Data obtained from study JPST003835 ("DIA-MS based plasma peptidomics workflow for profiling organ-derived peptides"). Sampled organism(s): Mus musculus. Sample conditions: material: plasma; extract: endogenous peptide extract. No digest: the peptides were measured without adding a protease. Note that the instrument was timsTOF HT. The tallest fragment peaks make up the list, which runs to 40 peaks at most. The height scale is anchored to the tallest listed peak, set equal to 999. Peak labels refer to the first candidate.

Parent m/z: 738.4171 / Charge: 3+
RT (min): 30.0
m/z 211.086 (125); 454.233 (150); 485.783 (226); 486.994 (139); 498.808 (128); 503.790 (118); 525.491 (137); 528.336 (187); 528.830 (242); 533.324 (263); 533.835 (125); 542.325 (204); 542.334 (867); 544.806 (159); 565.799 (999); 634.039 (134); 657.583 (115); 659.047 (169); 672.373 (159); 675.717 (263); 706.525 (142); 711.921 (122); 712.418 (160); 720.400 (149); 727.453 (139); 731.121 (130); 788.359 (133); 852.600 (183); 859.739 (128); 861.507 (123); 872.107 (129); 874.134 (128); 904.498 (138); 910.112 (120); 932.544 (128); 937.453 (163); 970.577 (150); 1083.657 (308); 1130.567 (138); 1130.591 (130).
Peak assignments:
  904.498 y9
  1130.591 y11 +PE
  565.799 y11²⁺
  970.577 b11
  485.783 b11²⁺
  1083.657 b12 +I
  542.334 b12²⁺
  711.921 b15²⁺ +PEL
  861.507 b18²⁺ +NGK
  533.324 b12-H2O²⁺
  454.233 internal-PELN
  712.418 b15²⁺+i
Peptide call: STGAAKAVGKVIPELNGKLTGMA (0.60) / something unlisted (0.40)